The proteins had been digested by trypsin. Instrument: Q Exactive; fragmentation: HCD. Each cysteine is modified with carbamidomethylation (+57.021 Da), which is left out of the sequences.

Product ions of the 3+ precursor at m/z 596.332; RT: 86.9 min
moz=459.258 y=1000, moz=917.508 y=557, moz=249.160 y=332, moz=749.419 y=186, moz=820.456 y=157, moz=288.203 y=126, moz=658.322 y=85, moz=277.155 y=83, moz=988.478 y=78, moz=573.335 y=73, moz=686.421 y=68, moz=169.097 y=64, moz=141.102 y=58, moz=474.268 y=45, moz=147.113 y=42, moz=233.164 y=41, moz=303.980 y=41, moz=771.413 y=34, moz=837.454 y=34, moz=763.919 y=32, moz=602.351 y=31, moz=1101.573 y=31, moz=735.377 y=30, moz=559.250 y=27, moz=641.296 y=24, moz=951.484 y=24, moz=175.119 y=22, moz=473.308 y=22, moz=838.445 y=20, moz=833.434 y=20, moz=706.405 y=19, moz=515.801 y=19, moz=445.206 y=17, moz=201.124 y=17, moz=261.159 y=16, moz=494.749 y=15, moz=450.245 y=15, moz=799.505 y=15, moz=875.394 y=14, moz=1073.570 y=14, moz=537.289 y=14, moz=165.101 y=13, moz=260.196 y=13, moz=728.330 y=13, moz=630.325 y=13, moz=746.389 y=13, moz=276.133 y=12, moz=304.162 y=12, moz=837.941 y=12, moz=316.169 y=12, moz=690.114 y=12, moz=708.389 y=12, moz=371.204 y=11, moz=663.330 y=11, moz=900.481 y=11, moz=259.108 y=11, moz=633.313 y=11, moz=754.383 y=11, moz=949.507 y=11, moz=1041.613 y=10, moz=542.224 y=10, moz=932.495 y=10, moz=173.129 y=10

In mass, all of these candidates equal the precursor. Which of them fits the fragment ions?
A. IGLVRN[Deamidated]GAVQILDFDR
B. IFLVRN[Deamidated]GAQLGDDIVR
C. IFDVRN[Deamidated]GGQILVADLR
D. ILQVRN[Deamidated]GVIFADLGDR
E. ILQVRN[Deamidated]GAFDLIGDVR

The answer is IFDVRN[Deamidated]GGQILVADLR, option C.

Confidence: highly likely, 95%
Annotation:
- 288.203: y2
- 988.478: b9
- 573.335: y5
- 686.421: y6
- 474.268: y4
- 233.164: a2
- 837.454: y15(2+)
- 763.919: y14(2+)
- 1101.573: b10
- 175.119: y1
- 706.405: y13(2+)
- 261.159: b2
- 494.749: b9(2+)
- 799.505: y7
- 1073.570: a10
- 746.389: b6
- 1041.613: y10